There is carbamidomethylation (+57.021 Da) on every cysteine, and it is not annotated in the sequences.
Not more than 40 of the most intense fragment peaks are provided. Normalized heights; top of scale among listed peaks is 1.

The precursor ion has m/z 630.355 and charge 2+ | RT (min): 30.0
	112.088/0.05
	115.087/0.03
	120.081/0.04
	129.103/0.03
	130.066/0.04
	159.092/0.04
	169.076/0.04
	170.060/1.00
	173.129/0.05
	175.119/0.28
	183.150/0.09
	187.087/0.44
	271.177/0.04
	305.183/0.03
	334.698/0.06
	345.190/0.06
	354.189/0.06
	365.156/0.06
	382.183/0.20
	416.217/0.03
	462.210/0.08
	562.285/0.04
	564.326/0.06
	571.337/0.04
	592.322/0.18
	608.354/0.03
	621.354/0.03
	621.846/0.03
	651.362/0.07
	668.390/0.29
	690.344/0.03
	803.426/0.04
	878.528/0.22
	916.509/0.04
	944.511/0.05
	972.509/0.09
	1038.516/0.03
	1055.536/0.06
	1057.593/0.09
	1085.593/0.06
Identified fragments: 112.09 (immonium R-NH3), 159.09 (immonium W), 175.12 (y1+), 271.18 (y2-NH3+), 334.70 (y5++), 345.19 (b6++), 354.19 (a3+), 365.16 (b3-NH3+), 382.18 (b3+), 462.21 (b4-NH3+), 564.33 (a5+), 571.34 (y4+), 592.32 (b5+), 621.35 (precursor-H2O++), 621.85 (precursor-NH3++), 651.36 (y5-NH3+), 668.39 (y5+), 878.53 (y7+), 944.51 (a8+), 972.51 (b8+), 1057.59 (a9+), 1085.59 (b9+)
Top candidate: (pyro)-QNRPIPPWIR
Reliability: confident
Other contenders: -
Modifications: cyclisation to pyroglutamate on the N-terminus; Chemical formula: C59H90N18O13; Precursor neutral mass: 1258.695 Da; Residues the ladder does not order: Q1-R3, P4-I5, P7-W8

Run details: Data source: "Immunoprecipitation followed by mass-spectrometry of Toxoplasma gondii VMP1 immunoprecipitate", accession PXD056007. The biological material was derived from Toxoplasma gondii RH. Tachyzoites lysed in NP-40 buffer; anti-HA immunoprecipitation with protein A/G magnetic beads; short SDS-PAGE, in-gel trypsin digestion; LC-MS/MS on Q Exactive HF with HCD fragmentation. Digestion: trypsin. MS instrument: Q Exactive HF | fragmentation: HCD.